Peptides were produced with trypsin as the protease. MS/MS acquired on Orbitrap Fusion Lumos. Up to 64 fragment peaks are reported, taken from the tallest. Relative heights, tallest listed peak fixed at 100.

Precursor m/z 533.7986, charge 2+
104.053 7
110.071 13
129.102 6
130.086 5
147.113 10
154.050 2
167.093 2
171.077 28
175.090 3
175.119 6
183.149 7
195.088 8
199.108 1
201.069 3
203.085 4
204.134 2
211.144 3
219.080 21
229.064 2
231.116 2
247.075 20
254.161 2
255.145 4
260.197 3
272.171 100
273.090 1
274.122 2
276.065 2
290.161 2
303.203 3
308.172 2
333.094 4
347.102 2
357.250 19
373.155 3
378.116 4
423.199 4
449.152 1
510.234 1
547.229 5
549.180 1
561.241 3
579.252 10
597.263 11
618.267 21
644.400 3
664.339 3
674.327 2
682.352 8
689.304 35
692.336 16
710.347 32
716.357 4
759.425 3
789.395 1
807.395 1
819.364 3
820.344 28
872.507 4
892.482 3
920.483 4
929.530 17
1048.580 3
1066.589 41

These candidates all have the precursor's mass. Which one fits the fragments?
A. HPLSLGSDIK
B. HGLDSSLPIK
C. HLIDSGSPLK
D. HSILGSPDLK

B = HGLDSSLPIK. Matched b and y fragment ions: 5 for A, 15 for B, 7 for C and 5 for D.

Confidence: 0.99
Identified fragments: 147.113 (y1), 260.197 (y2), 357.250 (y3), 644.400 (y6), 759.425 (y7), 872.507 (y8), 929.530 (y9), 195.088 (b2), 308.172 (b3), 423.199 (b4), 510.234 (b5), 597.263 (b6), 710.347 (b7), 807.395 (b8), 920.483 (b9), 129.102 (y1-18), 130.086 (y1-17), 290.161 (b3-18), 579.252 (b6-18), 692.336 (b7-18), 789.395 (b8-18), 167.093 (a2), 682.352 (a7), 1066.589 (precursor), 110.071 (imm H)